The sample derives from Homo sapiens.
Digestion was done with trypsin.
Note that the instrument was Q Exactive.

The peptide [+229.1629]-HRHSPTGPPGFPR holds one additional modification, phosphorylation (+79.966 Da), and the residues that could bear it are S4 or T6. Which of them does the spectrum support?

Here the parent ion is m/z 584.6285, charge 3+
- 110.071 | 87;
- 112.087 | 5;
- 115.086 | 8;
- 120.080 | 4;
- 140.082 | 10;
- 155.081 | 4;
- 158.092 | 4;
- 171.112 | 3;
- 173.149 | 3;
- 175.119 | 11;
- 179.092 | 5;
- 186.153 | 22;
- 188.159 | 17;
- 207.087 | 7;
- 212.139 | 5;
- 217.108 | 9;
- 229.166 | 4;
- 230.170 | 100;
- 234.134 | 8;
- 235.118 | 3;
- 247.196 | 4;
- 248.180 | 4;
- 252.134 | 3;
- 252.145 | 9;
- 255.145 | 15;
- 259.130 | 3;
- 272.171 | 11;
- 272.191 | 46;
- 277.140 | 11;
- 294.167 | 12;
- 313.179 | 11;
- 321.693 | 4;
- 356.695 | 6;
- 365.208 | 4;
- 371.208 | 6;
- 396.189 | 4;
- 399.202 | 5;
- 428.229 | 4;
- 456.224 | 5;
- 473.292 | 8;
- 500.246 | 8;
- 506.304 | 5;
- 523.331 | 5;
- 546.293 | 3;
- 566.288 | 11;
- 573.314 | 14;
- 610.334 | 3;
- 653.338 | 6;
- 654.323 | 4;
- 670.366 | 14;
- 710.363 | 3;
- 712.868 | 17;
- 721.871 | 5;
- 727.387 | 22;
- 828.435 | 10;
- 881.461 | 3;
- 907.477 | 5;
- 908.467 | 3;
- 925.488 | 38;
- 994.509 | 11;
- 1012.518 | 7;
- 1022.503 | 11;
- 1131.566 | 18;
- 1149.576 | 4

Modification at S4 explains y8 at 828.435 and y9 at 925.488; modification at T6 does not. The position is S4, as in [+229.1629]-HRHS[+79.9663]PTGPPGFPR.

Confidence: 99%
Fragment annotation:
110.071: imm H
112.087: imm R-NH3
120.080: imm F
155.081: GP internal
158.092: y1-NH3
175.119: y1
230.170: whole tag
252.134: GPP internal
255.145: y2-NH3
272.171: y2
294.167: RH internal
321.693: b3-H2O²⁺
365.208: b4-H3PO4²⁺
399.202: PPGF internal
506.304: b2-NH3
523.331: b2
566.288: y11-H3PO4²⁺
573.314: y5
653.338: y6-NH3
670.366: y6
710.363: y7-NH3
727.387: y7
828.435: y8
907.477: y9-H2O
908.467: y9-NH3
925.488: y9
994.509: y10-H3PO4
1131.566: y11-H3PO4